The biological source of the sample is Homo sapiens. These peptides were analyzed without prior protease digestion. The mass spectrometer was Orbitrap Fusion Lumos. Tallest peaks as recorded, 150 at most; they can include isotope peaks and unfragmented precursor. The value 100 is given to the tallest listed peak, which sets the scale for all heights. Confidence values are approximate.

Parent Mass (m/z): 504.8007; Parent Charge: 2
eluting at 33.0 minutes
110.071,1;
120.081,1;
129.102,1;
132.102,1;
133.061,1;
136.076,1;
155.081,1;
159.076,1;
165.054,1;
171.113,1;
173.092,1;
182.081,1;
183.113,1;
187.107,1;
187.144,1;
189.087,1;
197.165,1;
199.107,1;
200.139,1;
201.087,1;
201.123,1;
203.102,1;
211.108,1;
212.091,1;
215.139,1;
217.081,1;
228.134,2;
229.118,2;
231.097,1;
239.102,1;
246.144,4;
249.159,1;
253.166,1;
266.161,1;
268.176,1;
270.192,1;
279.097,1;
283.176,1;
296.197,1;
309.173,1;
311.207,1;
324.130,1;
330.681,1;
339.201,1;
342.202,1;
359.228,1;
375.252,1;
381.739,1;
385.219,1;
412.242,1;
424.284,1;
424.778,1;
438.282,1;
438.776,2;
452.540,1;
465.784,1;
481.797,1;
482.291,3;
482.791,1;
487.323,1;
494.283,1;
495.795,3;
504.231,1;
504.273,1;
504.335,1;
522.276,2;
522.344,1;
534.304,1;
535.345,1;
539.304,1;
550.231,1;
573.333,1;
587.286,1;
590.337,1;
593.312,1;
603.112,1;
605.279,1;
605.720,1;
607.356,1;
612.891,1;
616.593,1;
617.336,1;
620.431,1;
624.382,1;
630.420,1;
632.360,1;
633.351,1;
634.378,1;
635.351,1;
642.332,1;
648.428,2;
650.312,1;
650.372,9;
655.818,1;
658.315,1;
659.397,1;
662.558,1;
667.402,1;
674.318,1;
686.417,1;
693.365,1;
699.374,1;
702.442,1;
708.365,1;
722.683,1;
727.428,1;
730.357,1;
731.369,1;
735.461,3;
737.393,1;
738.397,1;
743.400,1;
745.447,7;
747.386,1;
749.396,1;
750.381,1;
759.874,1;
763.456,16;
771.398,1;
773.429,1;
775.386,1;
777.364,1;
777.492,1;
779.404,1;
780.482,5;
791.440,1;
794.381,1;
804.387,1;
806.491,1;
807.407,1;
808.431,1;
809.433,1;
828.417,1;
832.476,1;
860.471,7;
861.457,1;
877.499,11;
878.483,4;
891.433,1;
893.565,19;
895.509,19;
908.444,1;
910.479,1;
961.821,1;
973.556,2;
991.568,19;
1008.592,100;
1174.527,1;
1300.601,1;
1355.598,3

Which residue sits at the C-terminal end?
Leucine or isoleucine, symbol L/I.

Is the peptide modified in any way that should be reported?
Nope.

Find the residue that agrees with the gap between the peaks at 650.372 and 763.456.
The residue mass of leucine or isoleucine (L/I) is 113.084, which matches the gap of 113.084.

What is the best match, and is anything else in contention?
* DLRHKLNL, probability 99%

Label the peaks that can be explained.
* 1008.592 = precursor+
* 893.565 = y7+
* 763.456 = b6+
* 877.499 = b7+
* 650.372 = b5+
* 745.447 = b6-H2O+
* 860.471 = b7-NH3+
* 780.482 = y6+
* 246.144 = y2+
* 495.795 = precursor-H2O++
* 735.461 = a6+
* 229.118 = b2+
* 522.276 = b4+
* 438.776 = y7-NH3++
* 228.134 = y2-H2O+
* 385.219 = b3+
* 201.123 = a2+
* 359.228 = y3+
* 624.382 = y5+
* 535.345 = LRHK internal
* 487.323 = y4+
* 211.108 = b2-H2O+
* 132.102 = y1+
* 494.283 = a4+
* 110.071 = H immonium
* 342.202 = y3-NH3+
* 607.356 = y5-NH3+
* 633.351 = b5-NH3+
* 632.360 = b5-H2O+

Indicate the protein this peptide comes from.
ATP-dependent RNA helicase DDX42 (DDX42, Q86XP3), residues 234 to 241.

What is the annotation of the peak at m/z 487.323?
At m/z 487.323 the ion is y4+, which denotes the last 4 residues (KLNL), charge 1+.